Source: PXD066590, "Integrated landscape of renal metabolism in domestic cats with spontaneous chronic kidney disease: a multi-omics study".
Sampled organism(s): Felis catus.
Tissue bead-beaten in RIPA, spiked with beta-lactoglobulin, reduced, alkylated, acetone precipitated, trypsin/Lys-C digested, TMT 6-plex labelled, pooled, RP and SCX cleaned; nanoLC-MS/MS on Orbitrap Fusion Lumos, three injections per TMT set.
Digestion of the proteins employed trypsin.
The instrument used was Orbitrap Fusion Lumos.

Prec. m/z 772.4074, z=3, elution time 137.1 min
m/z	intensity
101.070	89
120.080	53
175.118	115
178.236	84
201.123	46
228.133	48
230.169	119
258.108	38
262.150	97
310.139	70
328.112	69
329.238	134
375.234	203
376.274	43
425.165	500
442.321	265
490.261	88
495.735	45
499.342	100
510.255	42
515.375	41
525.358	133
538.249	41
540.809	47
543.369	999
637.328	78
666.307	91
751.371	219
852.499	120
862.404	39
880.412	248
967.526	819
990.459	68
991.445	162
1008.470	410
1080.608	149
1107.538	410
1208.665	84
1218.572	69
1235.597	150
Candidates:
  (+229.16)-VLTPPDDIQVQENFDISR (confidence 99%)
Monoisotopic mass: 2314.2008 Da | Error: -0.2 ppm | Share of listed intensity explained: 95% | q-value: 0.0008 | Protein: Protein AMBP (AMBP, E1CJT2) | Location: 22-39 | Precursor neutral mass: 2314.200 Da | Residues the ladder does not order: P4-D6
Peak annotations: 101.07 imm(Q), 120.08 imm(F), 175.12 y1, 201.12 int IS, 228.13 int QV, 230.17 whole tag, 258.11 int QE, 262.15 y2, 310.14 int PPD, 328.11 int PDD, 329.24 b1, 375.23 y3, 425.17 int PPDD, 442.32 b2, 490.26 y4, 495.74 y8-18^2, 515.38 a3, 525.36 b3-18, 538.25 int PPDDI, 543.37 b3, 637.33 y5, 666.31 int PPDDIQ, 751.37 y6, 852.50 b6, 862.40 y7-18, 880.41 y7, 967.53 b7, 990.46 y8-18, 991.45 y8-17, 1008.47 y8, 1080.61 b8, 1107.54 y9, 1208.67 b9, 1218.57 y10-17, 1235.60 y10